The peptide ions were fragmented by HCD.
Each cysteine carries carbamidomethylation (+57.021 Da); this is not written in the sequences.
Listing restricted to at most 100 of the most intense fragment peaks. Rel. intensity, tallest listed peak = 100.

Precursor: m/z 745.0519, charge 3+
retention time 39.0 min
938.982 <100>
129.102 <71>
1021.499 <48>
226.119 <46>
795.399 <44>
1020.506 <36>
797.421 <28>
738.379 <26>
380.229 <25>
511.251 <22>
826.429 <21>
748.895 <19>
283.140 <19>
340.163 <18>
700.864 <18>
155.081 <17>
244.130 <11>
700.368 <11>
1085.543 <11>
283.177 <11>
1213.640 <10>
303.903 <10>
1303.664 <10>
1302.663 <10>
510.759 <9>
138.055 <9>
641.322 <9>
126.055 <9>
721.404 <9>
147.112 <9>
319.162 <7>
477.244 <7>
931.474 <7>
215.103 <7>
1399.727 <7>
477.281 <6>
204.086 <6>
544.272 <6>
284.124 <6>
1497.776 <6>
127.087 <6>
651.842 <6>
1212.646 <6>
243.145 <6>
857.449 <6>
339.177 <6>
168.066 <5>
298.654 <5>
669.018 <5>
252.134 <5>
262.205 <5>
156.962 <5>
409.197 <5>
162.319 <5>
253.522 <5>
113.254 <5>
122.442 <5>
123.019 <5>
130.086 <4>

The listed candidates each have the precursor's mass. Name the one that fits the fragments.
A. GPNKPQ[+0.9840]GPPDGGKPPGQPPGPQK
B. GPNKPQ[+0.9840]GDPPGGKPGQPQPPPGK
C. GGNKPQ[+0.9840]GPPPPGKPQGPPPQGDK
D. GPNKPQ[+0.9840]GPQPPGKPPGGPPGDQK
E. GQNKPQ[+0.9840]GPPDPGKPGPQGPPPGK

Choice C (GGNKPQ[+0.9840]GPPPPGKPQGPPPQGDK).

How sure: firm
Peak identities: y19++ (938.982) | y1-H2O+ (129.102) | PQ internal (226.119) | y8+ (795.399) | y10+ (1020.506) | y16++ (797.421) | y7+ (738.379) | PPGK internal (380.229) | y15++ (748.895) | b6-H2O++ (283.140) | b4-NH3+ (340.163) | y14++ M+1 (700.864) | GP internal (155.081) | y2-H2O+ (244.130) | y14++ (700.368) | b12+ (1085.543) | PGK internal (283.177) | b13+ (1213.640) | y13+ M+1 (1303.664) | y13+ (1302.663) | y10++ (510.759) | y6+ (641.322) | y1+ (147.112) | y3+ (319.162) | PQGPP internal (477.244) | b10+ (931.474) | y14+ (1399.727) | PPPGK internal (477.281) | y5+ (544.272) | PQ[+0.9840]G internal (284.124) | GP-CO internal (127.087) | y13++ (651.842) | NK internal (243.145) | b4-H2O+ (339.177) | y20+++ (669.018) | GPP internal (252.134) | b9-NH3++ (409.197) | y1-NH3+ (130.086)